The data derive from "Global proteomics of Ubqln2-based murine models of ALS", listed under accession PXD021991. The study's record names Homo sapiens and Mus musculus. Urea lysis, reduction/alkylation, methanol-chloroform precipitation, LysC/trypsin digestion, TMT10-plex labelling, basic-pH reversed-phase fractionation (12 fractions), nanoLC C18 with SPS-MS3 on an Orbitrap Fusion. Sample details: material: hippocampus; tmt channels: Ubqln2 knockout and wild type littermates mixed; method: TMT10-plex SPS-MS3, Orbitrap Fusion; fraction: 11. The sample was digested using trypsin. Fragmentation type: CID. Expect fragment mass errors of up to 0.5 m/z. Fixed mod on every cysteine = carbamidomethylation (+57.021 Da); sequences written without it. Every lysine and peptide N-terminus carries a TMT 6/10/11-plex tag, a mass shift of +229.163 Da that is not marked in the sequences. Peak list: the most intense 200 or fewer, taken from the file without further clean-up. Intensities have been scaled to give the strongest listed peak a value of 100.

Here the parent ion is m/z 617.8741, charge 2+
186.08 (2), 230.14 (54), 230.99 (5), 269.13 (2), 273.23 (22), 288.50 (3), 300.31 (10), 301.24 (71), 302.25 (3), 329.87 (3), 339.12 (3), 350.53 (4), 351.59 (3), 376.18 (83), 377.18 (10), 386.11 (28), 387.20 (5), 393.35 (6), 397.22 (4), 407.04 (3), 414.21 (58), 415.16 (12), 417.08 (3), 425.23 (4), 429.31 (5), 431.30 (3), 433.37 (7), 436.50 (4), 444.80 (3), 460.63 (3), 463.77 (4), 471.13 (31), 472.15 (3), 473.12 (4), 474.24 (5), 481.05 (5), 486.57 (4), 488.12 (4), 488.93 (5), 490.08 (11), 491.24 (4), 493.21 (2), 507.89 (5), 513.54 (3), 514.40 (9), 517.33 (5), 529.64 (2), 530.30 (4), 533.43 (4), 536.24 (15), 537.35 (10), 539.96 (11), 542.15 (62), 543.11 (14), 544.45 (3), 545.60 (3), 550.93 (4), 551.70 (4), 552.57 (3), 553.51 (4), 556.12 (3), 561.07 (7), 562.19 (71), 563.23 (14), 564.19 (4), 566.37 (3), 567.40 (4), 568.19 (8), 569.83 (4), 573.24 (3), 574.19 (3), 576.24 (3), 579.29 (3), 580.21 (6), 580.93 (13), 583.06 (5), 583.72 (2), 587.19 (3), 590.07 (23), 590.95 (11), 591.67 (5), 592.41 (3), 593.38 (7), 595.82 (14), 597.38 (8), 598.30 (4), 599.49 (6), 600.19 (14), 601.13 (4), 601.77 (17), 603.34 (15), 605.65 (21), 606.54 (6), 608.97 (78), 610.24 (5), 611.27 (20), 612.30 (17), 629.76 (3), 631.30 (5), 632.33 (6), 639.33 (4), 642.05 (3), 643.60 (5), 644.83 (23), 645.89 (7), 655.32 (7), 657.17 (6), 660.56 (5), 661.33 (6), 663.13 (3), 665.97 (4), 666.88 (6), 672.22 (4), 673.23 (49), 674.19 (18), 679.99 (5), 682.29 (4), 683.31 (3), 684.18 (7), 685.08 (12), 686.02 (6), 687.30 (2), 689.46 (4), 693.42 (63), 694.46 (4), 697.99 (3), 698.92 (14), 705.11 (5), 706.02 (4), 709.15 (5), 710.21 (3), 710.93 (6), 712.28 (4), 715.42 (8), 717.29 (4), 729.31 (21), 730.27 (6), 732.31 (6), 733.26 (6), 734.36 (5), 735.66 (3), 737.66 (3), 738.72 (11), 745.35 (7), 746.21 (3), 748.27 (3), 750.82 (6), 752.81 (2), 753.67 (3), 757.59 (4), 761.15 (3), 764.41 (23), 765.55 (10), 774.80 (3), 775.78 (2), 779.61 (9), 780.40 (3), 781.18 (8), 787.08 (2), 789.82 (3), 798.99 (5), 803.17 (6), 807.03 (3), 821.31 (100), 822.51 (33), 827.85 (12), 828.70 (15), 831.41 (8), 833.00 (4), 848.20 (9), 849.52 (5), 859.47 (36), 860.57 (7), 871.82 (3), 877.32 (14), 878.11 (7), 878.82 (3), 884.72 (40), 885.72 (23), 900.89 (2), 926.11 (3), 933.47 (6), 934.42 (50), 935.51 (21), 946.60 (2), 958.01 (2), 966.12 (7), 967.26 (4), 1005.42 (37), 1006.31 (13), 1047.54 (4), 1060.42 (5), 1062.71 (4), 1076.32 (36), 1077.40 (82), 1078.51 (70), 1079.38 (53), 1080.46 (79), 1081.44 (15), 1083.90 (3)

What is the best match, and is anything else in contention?
ALGAMWK
Reliability: confident, 99%
Other candidates: nothing close

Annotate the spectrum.
376.18 is y1 +K, 562.19 is y2 +W, 693.42 is y3 +M, 764.41 is y4 +A, 821.31 is y5 +G, 934.42 is y6 +L, 301.24 is b1 +A, 414.21 is b2 +L, 471.13 is b3 +G, 542.15 is b4 +A, 673.23 is b5 +M, 859.47 is b6 +W, 273.23 is a1, 386.11 is a2, 608.97 is prec-H2O++, 377.18 is y1 iso1, 415.16 is b2 iso1, 472.15 is b3 iso1, 543.11 is b4 iso1, 563.23 is y2 iso1, 674.19 is b5 iso1, 694.46 is y3 iso1, 765.55 is y4 iso1, 860.57 is b6 iso1, 935.51 is y6 iso1

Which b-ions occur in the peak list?
b1, b2, b3, b4, b5 and b6.